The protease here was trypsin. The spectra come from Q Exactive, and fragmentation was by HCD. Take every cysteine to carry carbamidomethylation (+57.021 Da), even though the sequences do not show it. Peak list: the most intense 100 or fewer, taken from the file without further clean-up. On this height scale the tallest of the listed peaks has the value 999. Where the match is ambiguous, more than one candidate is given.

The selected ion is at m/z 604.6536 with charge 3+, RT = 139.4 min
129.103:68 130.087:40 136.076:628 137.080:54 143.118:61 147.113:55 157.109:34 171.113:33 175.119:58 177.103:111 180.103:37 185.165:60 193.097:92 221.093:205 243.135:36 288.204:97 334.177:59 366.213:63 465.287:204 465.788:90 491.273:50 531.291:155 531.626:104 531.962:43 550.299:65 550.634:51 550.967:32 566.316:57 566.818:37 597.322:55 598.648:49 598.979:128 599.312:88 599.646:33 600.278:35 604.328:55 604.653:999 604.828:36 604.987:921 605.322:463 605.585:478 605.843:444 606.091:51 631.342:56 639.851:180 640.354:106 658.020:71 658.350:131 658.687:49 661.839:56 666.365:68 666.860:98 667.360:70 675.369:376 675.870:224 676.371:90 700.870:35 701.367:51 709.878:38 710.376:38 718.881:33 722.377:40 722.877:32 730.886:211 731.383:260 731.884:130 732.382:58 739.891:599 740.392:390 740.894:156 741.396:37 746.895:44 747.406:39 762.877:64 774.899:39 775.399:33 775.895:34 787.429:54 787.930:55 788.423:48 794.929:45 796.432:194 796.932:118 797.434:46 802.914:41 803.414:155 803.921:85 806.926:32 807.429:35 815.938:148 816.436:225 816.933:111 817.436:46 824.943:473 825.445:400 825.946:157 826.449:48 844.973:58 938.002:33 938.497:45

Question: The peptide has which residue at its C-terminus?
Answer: The residue is arginine (R).

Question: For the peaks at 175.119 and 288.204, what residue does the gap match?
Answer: Observed difference: 113.085. Matching residue: leucine or isoleucine (L/I). Residue mass: 113.084.

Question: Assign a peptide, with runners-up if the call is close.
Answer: YGIEAFSDSLRRELR (prob. 0.99)

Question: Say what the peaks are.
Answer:
  136.076 Imm-Y
  137.080 Imm-Y+i
  143.118 internal GI-CO
  157.109 y1-H2O
  171.113 internal GI
  175.119 y1
  193.097 a2
  221.093 b2
  243.135 internal IE
  288.204 y2
  334.177 b3
  465.287 y7^2
  465.788 y7^2+i
  531.291 y13^3
  531.626 y13^3+i
  531.962 y13^3+2i
  550.299 y14^3
  550.634 y14^3+i
  550.967 y14^3+2i
  566.316 y9^2
  566.818 y9^2+i
  598.648 p-H2O^3
  598.979 p-NH3^3
  599.312 p-NH3^3+i
  599.646 p-NH3^3+2i
  604.653 p^3
  604.987 p^3+i
  605.322 p^3+2i
  631.342 y10-NH3^2
  639.851 y10^2
  640.354 y10^2+i
  666.365 y11-H2O^2
  666.860 y11-NH3^2
  667.360 y11-NH3^2+i
  675.369 y11^2
  675.870 y11^2+i
  676.371 y11^2+2i
  730.886 y12-H2O^2
  731.383 y12-NH3^2
  731.884 y12-NH3^2+i
  732.382 y12-NH3^2+2i
  739.891 y12^2
  740.392 y12^2+i
  740.894 y12^2+2i
  741.396 y12^2+3i
  762.877 b13^2
  787.429 y13-H2O^2
  787.930 y13-H2O^2+i
  796.432 y13^2
  796.932 y13^2+i
  797.434 y13^2+2i
  815.938 y14-H2O^2
  816.436 y14-NH3^2
  816.933 y14-NH3^2+i
  817.436 y14-NH3^2+2i
  824.943 y14^2
  825.445 y14^2+i
  825.946 y14^2+2i
  826.449 y14^2+3i